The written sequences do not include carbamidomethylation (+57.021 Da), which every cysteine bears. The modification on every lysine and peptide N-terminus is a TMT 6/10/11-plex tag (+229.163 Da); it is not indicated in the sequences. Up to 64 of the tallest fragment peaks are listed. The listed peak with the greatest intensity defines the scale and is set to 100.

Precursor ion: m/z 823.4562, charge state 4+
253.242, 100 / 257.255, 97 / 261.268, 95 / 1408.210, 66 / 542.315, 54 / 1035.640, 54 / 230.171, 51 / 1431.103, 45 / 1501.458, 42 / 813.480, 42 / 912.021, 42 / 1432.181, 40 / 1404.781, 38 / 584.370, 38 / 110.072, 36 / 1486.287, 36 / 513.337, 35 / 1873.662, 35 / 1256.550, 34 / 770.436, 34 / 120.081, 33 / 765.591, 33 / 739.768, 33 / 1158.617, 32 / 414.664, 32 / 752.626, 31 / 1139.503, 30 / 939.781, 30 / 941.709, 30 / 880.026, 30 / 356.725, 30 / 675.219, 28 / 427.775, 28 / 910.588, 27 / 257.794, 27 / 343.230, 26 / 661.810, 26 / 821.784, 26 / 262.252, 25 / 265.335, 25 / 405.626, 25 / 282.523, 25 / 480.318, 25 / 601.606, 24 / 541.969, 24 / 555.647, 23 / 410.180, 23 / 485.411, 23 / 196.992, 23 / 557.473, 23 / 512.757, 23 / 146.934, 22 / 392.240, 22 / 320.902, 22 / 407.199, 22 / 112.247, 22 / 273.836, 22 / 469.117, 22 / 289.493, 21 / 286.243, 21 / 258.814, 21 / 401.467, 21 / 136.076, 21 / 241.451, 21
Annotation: 110.072 [imm(H)], 120.081 [imm(F)], 230.171 [intact tag], 513.337 [y2], 542.315 [b3], 584.370 [y3], 813.480 [y5]
Hits:
* TPNPSSTSLFETGLLISSGLFVTQAHK [60%]

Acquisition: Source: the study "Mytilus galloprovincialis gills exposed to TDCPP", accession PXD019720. Taxonomy: Mytilus galloprovincialis. Sample conditions: run type: fraction series; material: gills; mixed conditions: control, solvent control (acetone) and TDCPP 10 µg/L at 7 and 28 days; extract: high pH reversed-phase peptide fraction; fraction: fraction 8. Peptides were produced with trypsin as the protease. The instrument was LTQ Orbitrap Elite.